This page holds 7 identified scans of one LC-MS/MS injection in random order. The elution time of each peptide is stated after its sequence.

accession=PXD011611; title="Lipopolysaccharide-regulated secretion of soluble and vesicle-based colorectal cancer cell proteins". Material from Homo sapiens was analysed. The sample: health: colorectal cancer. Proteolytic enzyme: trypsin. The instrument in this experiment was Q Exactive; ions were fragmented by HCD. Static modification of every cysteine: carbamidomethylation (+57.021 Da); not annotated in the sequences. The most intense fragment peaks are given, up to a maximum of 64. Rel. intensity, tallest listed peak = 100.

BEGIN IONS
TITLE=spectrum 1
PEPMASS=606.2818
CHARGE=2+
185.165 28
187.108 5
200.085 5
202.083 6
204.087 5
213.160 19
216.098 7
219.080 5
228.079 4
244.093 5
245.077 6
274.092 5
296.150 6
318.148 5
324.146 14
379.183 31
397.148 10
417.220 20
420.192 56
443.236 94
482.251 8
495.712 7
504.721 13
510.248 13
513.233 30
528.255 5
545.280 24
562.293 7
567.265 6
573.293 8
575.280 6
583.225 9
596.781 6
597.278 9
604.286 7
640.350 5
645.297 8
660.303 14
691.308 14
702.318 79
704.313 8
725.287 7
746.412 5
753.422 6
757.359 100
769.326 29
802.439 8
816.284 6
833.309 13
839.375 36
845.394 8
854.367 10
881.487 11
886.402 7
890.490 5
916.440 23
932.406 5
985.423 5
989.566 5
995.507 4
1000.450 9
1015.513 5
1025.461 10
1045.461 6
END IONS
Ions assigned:
y(4) 443.236
y(6) +SD 645.297
y(7) +G 702.318
y(8) +H 839.375
y(8)^2 420.192
y(9) +W 1025.461
y(9)^2 513.233
b(2) +SV 187.108
b(4) +WH 510.248
b(5) +G 567.265
b(7) +SD 769.326
y(9)-17^2 504.721
a(4) 482.251
precursor-18^2 597.278
internal-WH-28 296.150
internal-WH 324.146
internal-HGSD 397.148
Putative peptide: SVWHGSDPNGR
Confidence in the match: very strong, 99%
Recorded at 21.3 min

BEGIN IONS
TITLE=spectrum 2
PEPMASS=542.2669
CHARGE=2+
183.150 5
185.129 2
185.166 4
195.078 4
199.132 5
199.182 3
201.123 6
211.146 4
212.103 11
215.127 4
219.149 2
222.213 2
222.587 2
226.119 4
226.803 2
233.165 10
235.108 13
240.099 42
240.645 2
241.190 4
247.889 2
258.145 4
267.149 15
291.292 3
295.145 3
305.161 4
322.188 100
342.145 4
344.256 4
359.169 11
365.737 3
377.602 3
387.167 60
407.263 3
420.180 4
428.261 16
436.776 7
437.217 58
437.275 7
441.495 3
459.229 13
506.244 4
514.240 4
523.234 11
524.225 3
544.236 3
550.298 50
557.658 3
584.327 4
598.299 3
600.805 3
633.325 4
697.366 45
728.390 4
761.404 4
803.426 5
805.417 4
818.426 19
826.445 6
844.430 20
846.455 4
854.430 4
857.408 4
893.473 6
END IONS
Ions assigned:
y(2) +FR 322.188
y(3) +D 437.217
y(4) +I 550.298
y(5) +F 697.366
y(6) +F 844.430
b(2) +(-17.03)-QQ 240.099
b(3) +F 387.167
y(2)-17 305.161
a(2) 212.103
a(3) 359.169
internal-FF-28 267.149
internal-FF 295.145
Putative peptide: (-17.03)-QQFFIDFR
Confidence in the match: very strong, 99%
Recorded at 76.3 min

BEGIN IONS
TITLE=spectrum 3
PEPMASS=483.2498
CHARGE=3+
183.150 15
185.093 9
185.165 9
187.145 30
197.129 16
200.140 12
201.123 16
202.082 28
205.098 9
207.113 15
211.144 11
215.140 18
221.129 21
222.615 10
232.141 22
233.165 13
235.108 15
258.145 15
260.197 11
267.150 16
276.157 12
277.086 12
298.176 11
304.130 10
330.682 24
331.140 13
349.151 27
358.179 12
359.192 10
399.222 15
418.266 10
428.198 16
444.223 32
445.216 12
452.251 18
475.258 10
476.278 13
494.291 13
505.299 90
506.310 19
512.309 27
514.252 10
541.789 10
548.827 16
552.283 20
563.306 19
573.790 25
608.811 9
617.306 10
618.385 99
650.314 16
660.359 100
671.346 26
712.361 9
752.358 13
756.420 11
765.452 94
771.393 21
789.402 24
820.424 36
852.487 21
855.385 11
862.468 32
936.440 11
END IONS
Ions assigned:
y(2) +EK 276.157
y(4) +SI 476.278
y(5) +S 563.306
y(6) +P 660.359
y(6)^2 330.682
y(7) +E 789.402
y(8) +M(+15.99) 936.440
y(10)^2 +PL 573.790
y(11)^2 +S 617.306
b(2) +IT 215.140
b(4) +SP 399.222
b(5) +L 512.309
y(2)-18 258.145
y(7)-18 771.393
y(10)-64^2 541.789
b(2)-18 197.129
a(2) 187.145
internal-SPL 298.176
internal-PLM(+15.99) 358.179
internal-SPLM(+15.99) 445.216
internal-PSSIE 514.252
Putative peptide: ITSPLM(+15.99)EPSSIEK
Confidence in the match: very strong, 99%
Another precursor seems to contribute: NSFISSALK, charge 2, m/z 483.77; its peaks: b(2) 202.082, y(2) 260.197, b(3) 349.151, y(4) 418.266, y(5) 505.299, y(6) 618.385, y(7) 765.452, b(8) 820.424, y(8) 852.487
Recorded at 41.1 min

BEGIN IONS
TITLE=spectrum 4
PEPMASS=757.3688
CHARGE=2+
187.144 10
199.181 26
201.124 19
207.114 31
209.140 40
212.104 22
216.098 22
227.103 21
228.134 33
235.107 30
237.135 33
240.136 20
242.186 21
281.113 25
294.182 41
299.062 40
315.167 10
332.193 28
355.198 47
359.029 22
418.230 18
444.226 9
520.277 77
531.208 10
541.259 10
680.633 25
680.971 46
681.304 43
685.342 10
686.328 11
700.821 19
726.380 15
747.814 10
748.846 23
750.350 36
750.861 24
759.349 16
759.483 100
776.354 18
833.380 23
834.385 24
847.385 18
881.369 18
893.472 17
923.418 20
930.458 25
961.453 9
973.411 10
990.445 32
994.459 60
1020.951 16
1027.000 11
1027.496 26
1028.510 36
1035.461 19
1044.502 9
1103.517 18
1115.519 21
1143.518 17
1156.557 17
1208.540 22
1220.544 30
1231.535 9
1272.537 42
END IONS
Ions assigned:
y(2) +KF 294.182
y(4) +PE 520.277
y(9) 1143.518
y(10) +E 1272.537
y(11)^2 +K 700.821
b(2) +IK 242.186
b(6) 776.354
b(7) +A 847.385
b(8) +F 994.459
b(10) +PE 1220.544
y(10)-64 1208.540
b(8)-64 930.458
b(10)-64 1156.557
precursor-17^2 748.846
internal-PEK 355.198
Putative peptide: IKEEM(+15.99)EAFPEKF
Confidence in the match: very strong, 99%
Recorded at 40.0 min

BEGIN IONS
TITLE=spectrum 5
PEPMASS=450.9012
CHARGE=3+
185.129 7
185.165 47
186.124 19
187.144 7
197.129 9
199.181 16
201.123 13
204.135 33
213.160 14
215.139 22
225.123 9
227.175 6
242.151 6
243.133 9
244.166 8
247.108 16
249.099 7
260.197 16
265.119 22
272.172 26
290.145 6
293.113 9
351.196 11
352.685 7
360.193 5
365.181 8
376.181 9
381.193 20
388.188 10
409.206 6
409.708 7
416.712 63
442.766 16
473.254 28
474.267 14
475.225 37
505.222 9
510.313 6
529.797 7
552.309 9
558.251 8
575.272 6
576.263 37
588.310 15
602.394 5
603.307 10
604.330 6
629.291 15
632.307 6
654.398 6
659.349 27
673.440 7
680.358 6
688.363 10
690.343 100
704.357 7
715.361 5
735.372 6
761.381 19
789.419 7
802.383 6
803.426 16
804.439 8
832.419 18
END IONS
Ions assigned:
y(2) +GK 204.135
y(4) +GD 376.181
y(5) +E 505.222
y(6) +A 576.263
y(7) +K 704.357
y(7)^2 352.685
y(8) +G 761.381
y(8)^2 381.193
y(9) +A 832.419
y(9)^2 416.712
y(10)^2 +I 473.254
y(11)^2 +L 529.797
b(2) +EY 293.113
y(2)-18 186.124
y(6)-18 558.251
b(3)-18 388.188
a(2) 265.119
internal-IAG 242.151
Putative peptide: EYLIAGKAEGDGK
Confidence in the match: very strong, 99%
Another precursor seems to contribute: VLSEDAIR, charge 2, m/z 451.75; its peaks: b(2) 213.160, y(4) 474.267, y(5) 603.307, y(6) 690.343, y(7) 803.426
Recorded at 28.1 min

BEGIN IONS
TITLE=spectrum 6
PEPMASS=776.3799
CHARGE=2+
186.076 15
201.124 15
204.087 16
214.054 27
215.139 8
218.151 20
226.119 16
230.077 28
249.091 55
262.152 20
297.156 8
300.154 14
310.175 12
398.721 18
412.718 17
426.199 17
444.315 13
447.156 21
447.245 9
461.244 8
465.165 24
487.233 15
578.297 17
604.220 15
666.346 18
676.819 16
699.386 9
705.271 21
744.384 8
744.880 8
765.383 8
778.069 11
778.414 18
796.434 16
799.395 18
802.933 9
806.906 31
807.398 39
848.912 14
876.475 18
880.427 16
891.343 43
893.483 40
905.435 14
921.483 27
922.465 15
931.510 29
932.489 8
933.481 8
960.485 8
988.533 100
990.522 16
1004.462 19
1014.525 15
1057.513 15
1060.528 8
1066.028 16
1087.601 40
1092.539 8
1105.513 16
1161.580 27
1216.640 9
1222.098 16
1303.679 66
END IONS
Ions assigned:
y(2) +AK 218.151
y(4) +LI 444.315
y(9) 931.510
y(10) +G 988.533
y(11) +V 1087.601
y(12) +E 1216.640
y(13) +S 1303.679
b(2) +TM(+15.99) 249.091
b(4) +SE 465.165
y(2)-17 201.124
b(4)-18 447.156
precursor-64^2 744.384
precursor-64^2 M+1 744.880
Putative peptide: TM(+15.99)SEVGGSVEDLIAK
Confidence in the match: very strong, 99%
Recorded at 49.3 min

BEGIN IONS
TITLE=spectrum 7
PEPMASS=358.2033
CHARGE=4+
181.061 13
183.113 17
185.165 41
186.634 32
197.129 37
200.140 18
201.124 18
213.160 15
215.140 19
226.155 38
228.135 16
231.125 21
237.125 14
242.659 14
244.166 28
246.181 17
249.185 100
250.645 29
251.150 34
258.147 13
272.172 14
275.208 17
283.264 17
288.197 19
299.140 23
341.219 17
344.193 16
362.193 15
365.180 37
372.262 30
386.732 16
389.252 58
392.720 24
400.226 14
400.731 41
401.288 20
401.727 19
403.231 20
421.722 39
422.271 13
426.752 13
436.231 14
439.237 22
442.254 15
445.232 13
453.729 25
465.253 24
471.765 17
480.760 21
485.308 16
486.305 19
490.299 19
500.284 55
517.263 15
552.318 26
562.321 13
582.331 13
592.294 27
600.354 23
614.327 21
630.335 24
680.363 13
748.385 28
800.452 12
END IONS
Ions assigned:
y(2) +KK 275.208
y(3) +P 372.262
y(3)^2 186.634
b(5) 517.263
b(7)^2 +LG 344.193
b(8) +L 800.452
b(8)^2 400.731
b(9)^2 +E 465.253
b(4)-18 362.193
Putative peptide: GGKHHLGLEEPKK
Confidence in the match: very strong, 99%
Recorded at 24.3 min